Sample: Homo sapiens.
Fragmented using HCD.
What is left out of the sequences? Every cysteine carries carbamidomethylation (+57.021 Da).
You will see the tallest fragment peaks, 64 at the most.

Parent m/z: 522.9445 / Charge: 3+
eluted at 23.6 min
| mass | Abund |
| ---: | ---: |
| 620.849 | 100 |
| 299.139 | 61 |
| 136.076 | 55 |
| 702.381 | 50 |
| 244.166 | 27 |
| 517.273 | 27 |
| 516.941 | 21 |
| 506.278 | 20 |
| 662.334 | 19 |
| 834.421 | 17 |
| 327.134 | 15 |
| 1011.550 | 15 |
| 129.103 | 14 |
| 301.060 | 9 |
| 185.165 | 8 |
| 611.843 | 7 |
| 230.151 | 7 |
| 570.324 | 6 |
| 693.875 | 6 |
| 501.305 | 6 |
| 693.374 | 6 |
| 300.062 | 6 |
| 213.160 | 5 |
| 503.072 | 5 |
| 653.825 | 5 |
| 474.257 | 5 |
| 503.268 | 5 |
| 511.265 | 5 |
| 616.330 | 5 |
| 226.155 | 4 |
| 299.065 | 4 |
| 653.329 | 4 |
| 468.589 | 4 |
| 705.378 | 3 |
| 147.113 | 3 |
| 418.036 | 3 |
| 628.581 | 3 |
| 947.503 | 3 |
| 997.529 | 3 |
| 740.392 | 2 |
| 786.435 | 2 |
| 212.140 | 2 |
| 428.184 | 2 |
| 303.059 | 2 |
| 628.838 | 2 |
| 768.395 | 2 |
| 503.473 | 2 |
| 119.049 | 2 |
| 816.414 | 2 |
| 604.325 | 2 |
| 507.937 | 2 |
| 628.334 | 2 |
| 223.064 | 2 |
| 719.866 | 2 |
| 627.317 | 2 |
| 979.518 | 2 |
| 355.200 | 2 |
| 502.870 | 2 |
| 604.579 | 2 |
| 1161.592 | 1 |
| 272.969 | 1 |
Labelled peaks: 147.11 = y1; 244.17 = y2; 501.31 = y4; 616.33 = y5; 786.44 = y7; 1011.55 = y9; 506.28 = y9^2; 570.32 = y10^2; 620.85 = y11^2; 702.38 = y12^2; 468.59 = y12^3; 327.13 = b2; 428.18 = b3; 653.33 = b5; 662.33 = b11^2; 129.10 = y1-H2O; 226.16 = y2-H2O; 355.20 = y3-H2O; 611.84 = y11-H2O^2; 693.37 = y12-H2O^2; 693.88 = y12-NH3^2; 653.83 = b11-NH3^2; 299.14 = a2; 516.94 = p-H2O^3; 517.27 = p-NH3^3; 212.14 = int TK-H2O; 230.15 = int TK; 136.08 = imm(Y)
Top hit: YYTKPQGLDKEPK - 99%
Chemical formula: C72H111N17O22
Monoisotopic mass: 1565.8090 Da
Precursor mass error: +1.7 ppm
Explained intensity: 81%
From protein: Ankyrin repeat and MYND domain-containing protein 2 (ANKMY2, Q8IV38)
Organism: Homo sapiens